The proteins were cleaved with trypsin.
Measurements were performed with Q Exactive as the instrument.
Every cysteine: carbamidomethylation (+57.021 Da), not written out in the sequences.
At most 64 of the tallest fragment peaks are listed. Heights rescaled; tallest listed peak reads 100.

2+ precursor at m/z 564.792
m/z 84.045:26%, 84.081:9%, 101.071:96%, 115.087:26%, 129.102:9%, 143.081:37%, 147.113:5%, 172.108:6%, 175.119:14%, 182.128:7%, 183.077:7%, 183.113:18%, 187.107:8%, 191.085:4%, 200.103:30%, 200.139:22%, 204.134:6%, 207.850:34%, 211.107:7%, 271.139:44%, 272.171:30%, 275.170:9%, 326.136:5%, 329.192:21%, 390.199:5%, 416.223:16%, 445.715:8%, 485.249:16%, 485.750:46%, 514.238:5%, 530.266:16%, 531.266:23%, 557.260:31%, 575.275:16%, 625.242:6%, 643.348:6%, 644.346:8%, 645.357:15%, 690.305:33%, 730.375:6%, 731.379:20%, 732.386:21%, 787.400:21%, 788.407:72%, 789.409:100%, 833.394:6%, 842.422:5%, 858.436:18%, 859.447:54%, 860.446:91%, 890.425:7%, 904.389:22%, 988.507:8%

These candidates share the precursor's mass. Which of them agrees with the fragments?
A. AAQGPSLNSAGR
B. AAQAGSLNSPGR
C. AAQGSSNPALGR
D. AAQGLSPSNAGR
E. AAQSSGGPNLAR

B fits best. b and y ions that find a matching peak: 4 for A, 10 for B, 4 for C, 4 for D and 4 for E.

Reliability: near certain
Fragment matches: 101.071 = imm. Q; 271.139 = b3; 143.081 = b2; 115.087 = a2; 84.045 = imm. Q-NH3; 787.400 = y8; 329.192 = y3; 858.436 = y9; 530.266 = y5; 416.223 = y4; 175.119 = y1; 643.348 = y6; 730.375 = y7